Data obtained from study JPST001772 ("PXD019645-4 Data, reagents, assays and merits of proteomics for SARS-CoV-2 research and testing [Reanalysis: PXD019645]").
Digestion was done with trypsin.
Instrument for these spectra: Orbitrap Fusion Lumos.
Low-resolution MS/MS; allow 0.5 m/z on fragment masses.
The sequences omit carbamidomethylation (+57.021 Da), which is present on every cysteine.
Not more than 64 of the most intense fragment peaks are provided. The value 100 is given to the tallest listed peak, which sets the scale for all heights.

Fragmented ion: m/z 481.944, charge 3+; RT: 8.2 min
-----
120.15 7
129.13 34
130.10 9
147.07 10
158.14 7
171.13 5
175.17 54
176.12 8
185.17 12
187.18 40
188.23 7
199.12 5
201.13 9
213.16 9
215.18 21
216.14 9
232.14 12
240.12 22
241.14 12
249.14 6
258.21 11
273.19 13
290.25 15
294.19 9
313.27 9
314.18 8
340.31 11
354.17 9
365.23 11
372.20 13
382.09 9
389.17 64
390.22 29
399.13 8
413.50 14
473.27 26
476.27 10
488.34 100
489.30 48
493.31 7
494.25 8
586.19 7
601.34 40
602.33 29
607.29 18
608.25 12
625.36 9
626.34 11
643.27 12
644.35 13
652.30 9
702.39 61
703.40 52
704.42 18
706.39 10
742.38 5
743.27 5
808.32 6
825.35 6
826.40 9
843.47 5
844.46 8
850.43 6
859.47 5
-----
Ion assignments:
  175.17 y1 +R
  290.25 y2 +D
  389.17 y3 +V
  488.34 y4 +V
  601.34 y5 +L
  702.39 y6 +T
  494.25 y9^2+ +QGV
  258.21 b2 +EK
  586.19 b5 +LSQ
  643.27 b6 +G
  742.38 b7 +V
  843.47 b8 +T
  158.14 y1-17
  240.12 b2-18
  354.17 b3-17
  625.36 b6-18
  313.27 b6-18^2+
  825.35 b8-18
  372.20 y3-17 or b7^2+
  626.34 b12-18^2+ or b6-17
  476.27 precursor-18^3+
Proposed peptide: EKLSQGVTLVVDR, probability 0.99
PTMs: none
Order not fixed by the main ion series: E1-K2, L3-S4